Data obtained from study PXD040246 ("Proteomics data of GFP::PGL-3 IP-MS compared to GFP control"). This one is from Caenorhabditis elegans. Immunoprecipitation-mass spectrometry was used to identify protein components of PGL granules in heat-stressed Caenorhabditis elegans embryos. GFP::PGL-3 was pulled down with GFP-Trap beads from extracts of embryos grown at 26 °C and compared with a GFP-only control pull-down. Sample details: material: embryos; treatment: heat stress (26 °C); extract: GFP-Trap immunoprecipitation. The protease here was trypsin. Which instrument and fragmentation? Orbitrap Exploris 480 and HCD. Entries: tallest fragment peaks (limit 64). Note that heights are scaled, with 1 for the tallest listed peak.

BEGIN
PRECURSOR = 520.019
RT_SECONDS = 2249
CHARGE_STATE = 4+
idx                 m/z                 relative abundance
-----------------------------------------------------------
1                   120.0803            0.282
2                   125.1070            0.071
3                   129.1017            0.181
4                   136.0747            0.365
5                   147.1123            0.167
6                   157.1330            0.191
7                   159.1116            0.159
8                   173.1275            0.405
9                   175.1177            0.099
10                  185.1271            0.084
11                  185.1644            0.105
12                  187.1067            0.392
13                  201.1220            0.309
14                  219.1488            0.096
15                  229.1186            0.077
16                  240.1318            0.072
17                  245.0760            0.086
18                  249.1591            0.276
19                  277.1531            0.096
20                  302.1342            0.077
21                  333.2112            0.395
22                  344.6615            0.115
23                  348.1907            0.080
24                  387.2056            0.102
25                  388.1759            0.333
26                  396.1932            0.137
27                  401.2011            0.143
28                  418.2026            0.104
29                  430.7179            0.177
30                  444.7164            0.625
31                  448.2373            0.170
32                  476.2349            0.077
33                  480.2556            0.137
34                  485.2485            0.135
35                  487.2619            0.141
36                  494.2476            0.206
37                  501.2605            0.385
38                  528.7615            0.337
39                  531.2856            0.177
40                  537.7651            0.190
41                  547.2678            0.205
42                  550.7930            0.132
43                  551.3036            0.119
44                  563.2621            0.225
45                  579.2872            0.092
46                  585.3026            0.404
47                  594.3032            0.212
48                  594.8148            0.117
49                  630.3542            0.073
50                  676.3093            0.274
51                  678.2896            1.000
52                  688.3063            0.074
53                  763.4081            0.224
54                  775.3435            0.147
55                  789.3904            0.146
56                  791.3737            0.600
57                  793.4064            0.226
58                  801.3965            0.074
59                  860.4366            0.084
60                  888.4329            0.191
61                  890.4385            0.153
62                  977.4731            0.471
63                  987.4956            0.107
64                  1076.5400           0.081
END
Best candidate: LSGLGHAHDLVSVIDDDK[Carboxymethyl]K
Assignment confidence: leaning
Other candidates: none
Neutral mass: 2076.047 Da
Fragment assignments: 129.1017 [y1-H2O] | 147.1123 [y1] | 159.1116 [internal VS-CO] | 173.1275 [a2] | 187.1067 [internal VS] | 201.1220 [b2] | 229.1186 [internal DL] | 240.1318 [b3-H2O] | 302.1342 [internal DK[Carboxymethyl]] | 333.2112 [y2] | 387.2056 [b8++] | 396.1932 [y6++] | 444.7164 [b9++] | 448.2373 [y3] | 501.2605 [b10++] | 550.7930 [b11++] | 563.2621 [y4] | 585.3026 [b12-H2O++] | 594.3032 [b12++] | 678.2896 [y5] | 791.3737 [y6] | 860.4366 [a9] | 888.4329 [b9] | 890.4385 [y7] | 977.4731 [y8] | 1076.5400 [y9]